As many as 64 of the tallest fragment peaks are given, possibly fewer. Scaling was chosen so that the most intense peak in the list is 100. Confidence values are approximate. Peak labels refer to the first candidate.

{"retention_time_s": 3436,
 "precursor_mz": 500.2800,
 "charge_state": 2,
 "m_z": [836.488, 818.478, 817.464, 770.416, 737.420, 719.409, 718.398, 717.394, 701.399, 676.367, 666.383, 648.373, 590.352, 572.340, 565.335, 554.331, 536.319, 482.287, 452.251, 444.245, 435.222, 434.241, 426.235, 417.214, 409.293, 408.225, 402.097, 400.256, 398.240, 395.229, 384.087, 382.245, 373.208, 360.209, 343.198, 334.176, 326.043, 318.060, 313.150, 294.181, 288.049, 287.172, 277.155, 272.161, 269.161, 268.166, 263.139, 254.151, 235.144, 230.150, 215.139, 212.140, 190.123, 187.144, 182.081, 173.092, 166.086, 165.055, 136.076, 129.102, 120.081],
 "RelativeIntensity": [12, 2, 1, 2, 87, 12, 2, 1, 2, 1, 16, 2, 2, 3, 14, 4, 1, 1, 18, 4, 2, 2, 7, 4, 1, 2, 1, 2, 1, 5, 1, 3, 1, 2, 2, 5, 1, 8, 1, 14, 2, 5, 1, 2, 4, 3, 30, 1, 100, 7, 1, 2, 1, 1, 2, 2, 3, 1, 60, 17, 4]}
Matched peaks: 120.081 Imm-F; 136.076 Imm-Y; 166.086 y1; 173.092 internal AT; 187.144 internal TI-CO; 212.140 internal TK-H2O; 215.139 internal TI; 230.150 internal TK; 235.144 a2; 254.151 internal VAT-H2O; 263.139 b2; 269.161 internal GTK-H2O; 272.161 internal VAT; 277.155 y2-NH3; 287.172 internal GTK; 294.181 y2; 334.176 b3; 343.198 internal ATIG; 360.209 y7-H2O^2; 373.208 internal TIGT; 395.229 y3; 400.256 internal IGTK; 417.214 b4-H2O; 434.241 y4-H2O; 435.222 b4; 452.251 y4; 565.335 y5; 648.373 y6-H2O; 666.383 y6; 719.409 y7-H2O; 737.420 y7; 818.478 y8-H2O; 836.488 y8
What it could be:
- YVATIGTKF - confident, 99%
Mods: none
Monoisotopic mass: 998.5437 Da
Precursor error: +1.8 ppm
Backbone bonds with an ion: 8 of 8
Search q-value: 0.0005
Organism: Homo sapiens
Order not shown by the fragments: none

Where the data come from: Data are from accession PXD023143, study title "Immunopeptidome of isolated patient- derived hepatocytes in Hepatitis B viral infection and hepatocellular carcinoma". The origin of the sample is Homo sapiens. Conditions of this sample: extract: HLA-I bound peptides (immunoprecipitation). Enzyme field: none; sample not digested. MS2 spectra: HCD, acquired on Orbitrap Fusion Lumos.